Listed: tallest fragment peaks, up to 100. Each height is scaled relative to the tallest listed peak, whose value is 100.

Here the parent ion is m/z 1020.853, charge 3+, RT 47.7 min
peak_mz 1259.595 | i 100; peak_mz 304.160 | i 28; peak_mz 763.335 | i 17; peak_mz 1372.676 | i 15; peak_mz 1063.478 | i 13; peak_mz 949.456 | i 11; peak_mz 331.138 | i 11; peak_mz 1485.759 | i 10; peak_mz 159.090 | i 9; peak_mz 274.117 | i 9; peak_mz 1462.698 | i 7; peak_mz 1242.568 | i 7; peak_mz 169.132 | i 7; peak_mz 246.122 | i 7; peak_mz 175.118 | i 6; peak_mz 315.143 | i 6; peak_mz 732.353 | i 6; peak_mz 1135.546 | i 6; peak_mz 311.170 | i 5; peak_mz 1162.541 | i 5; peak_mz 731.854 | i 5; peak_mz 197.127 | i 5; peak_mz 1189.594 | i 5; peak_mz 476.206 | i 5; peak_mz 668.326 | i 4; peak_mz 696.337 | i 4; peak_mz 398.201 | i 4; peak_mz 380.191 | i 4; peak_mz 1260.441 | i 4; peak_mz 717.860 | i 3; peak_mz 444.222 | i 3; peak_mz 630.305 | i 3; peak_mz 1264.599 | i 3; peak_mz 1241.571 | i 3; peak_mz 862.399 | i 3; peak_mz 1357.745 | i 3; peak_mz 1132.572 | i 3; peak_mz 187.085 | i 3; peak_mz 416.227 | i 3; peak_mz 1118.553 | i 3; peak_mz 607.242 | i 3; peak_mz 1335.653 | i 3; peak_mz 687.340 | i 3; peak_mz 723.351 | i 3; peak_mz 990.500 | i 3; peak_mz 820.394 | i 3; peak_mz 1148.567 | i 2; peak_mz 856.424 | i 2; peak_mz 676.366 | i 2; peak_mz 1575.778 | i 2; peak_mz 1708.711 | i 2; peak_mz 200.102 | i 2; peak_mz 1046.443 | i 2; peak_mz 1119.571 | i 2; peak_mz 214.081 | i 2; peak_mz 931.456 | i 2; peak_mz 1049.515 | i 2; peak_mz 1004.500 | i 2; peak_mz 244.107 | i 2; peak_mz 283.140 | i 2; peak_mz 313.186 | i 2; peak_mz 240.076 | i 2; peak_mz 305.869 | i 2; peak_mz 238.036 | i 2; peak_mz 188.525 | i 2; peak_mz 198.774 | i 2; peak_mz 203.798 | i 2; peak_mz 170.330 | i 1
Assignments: y1 = 175.12 | y2 = 304.16 | y4 = 476.21 | y5 = 607.24 | y7 = 763.34 | y8 = 862.40 | y10 = 1063.48 | y11 = 1162.54 | y12 = 1259.60 | y12++ = 630.31 | y13 = 1372.68 | y14 = 1485.76 | b2 = 274.12 | b3 = 331.14 | b4 = 444.22 | b9 = 1135.55 | b12++ = 696.34 | b13 = 1462.70 | b13++ = 731.85 | b14 = 1575.78 | y10-NH3 = 1046.44 | y12-H2O = 1241.57 | y12-NH3 = 1242.57 | b8-H2O = 931.46 | b12-H2O++ = 687.34 | b13-NH3++ = 723.35 | a2 = 246.12 | a4 = 416.23 | internal-PV-CO = 169.13 | internal-PV = 197.13 | internal-QA = 200.10 | internal-WG = 244.11 | internal-PVN = 311.17 | internal-AGAI = 313.19 | internal-WQ = 315.14 | internal-PVNS = 398.20 | W immonium = 159.09 | b13++ isotope = 732.35
Best match: SWGLYDKVWQAGAILLPVNSVGVMGDER (prob. 99%)
PTMs: none
Chemical formula: C139H214N36O40S
Calculated mass: 3059.5539 Da
Bonds covered: 17 of 27
From protein: GMP synthase [glutamine-hydrolyzing] (guaA, A5FHB4)
Taxon: Flavobacterium johnsoniae
Order not fixed by the main ion series: S1-W2, Y5-W9, Q10-G12, N19-S20, G22-V23, G25-D26

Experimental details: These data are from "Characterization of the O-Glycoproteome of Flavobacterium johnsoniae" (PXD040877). The sample derives from Flavobacterium johnsoniae UW101. The proteins were cleaved with trypsin. Instrument for these spectra: Orbitrap Fusion Lumos.